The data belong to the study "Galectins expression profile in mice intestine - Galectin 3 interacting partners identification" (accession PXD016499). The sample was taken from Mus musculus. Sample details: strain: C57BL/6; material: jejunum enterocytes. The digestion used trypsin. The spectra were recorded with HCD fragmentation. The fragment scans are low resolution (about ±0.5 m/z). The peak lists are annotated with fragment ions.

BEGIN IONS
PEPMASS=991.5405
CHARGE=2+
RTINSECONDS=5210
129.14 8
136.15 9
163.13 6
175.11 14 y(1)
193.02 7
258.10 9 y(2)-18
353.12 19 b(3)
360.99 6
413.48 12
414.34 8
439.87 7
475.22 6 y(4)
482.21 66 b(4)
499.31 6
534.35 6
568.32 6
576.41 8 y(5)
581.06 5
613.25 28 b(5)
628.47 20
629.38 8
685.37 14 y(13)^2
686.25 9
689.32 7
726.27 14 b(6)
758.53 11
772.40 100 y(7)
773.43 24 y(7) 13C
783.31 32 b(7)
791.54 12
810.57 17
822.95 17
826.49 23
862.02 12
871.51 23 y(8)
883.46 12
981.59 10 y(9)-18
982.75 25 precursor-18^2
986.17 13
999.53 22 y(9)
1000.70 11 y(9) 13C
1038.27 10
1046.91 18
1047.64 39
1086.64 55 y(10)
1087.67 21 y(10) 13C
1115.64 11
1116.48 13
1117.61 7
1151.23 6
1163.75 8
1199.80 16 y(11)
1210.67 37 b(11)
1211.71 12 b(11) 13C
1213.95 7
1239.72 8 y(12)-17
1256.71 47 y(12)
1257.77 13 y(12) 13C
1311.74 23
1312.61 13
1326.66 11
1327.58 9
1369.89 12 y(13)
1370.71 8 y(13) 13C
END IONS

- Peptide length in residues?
  A total of 18 residues.

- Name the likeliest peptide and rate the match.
  #1 (pyro)-QLQEMLGLSKVPVTQATR | confident, 99%

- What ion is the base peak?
  Ion y(7) is the peak at m/z 772.40: the last 7 residues (PVTQATR), charge 1+.